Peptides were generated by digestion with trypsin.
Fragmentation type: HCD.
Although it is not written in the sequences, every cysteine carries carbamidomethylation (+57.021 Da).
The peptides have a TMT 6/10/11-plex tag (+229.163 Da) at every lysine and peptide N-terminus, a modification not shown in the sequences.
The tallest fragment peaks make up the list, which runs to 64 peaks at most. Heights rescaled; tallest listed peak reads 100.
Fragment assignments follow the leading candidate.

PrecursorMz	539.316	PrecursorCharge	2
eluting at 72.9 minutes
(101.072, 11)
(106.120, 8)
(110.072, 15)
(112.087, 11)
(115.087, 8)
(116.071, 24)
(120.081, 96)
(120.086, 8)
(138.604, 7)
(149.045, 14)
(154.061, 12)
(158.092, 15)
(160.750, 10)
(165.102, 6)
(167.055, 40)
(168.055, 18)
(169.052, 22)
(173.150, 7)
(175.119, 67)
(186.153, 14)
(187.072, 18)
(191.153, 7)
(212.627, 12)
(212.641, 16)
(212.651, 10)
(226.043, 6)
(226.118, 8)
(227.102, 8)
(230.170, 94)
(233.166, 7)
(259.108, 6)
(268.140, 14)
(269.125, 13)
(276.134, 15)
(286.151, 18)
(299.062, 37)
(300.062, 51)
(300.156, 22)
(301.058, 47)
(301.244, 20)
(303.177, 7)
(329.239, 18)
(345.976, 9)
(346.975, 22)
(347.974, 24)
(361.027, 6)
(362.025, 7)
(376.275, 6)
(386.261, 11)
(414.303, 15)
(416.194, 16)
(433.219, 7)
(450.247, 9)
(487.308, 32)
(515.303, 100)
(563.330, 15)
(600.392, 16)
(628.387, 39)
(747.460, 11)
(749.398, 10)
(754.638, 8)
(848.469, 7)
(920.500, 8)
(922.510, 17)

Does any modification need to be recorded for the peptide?
No, none.

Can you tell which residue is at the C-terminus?
The residue is arginine (R).

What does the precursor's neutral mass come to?
1076.617 Da, obtained as 2 × (m/z − 1.00728).

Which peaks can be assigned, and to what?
[(175.119, "y(1) +R"), (303.177, "y(2) +Q"), (450.247, "y(3) +F"), (563.330, "y(4) +L"), (749.398, "y(6) +GE"), (329.239, "b(1) +V"), (386.261, "b(2) +G"), (515.303, "b(3) +E"), (628.387, "b(4) +L"), (158.092, "y(1)-NH3"), (286.151, "y(2)-NH3"), (433.219, "y(3)-NH3"), (301.244, "a(1)"), (487.308, "a(3)"), (600.392, "a(4)"), (300.156, "GEL internal"), (101.072, "imm(Q)"), (112.087, "imm(R-NH3)"), (120.081, "imm(F)"), (230.170, "cleaved tag")]

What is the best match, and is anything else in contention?
VGELFQR, confident